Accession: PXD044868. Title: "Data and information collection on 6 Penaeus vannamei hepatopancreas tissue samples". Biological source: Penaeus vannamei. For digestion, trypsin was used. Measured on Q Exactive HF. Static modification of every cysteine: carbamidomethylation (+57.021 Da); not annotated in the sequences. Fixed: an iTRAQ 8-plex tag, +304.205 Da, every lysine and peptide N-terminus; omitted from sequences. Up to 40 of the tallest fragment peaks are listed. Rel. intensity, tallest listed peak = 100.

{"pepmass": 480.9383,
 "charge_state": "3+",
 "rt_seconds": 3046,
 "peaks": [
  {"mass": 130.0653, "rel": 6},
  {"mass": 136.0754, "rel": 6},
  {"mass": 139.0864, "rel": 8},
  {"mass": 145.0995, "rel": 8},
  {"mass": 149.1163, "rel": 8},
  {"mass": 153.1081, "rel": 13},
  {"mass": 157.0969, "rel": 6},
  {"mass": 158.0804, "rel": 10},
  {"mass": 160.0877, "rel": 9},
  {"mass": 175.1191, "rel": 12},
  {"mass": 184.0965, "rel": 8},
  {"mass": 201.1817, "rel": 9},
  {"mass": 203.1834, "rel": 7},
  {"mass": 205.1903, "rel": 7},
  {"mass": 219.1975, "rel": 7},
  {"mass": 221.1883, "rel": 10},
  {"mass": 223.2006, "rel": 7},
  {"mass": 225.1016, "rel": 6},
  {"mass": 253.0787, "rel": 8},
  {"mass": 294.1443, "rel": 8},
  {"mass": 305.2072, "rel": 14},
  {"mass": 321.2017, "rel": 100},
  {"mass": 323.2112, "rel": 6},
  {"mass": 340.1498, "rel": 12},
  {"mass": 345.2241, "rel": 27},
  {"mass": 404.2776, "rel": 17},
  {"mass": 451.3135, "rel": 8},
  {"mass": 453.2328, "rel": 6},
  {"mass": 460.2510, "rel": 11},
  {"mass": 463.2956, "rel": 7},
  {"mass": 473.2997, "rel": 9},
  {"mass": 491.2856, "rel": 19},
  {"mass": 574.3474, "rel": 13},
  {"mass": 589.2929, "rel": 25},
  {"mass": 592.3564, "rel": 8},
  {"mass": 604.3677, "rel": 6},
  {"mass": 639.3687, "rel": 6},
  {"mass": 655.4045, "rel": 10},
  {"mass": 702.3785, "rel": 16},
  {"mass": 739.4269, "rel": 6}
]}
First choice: VSTFLEDGLR 99%
PTMs: only the fixed ones | Formula: C57[13C]7H105N16[15N]O20 | Theoretical neutral mass: 1439.7927 Da | Source protein: Surfeit locus protein 4-like (C7M84_008002, A0A423TAR3) | Species: Penaeus vannamei | Measured neutral mass: 1439.793 Da | Stretches of unproven order: S2-T3, G8-L9
Ions assigned:
| m/z | ion |
|---|---|
| 175.12 | y1 |
| 345.22 | y3 |
| 460.25 | y4 |
| 589.29 | y5 |
| 702.38 | y6 |
| 404.28 | b1 |
| 592.36 | b3 |
| 739.43 | b4 |
| 473.30 | b2-H2O |
| 574.35 | b3-H2O |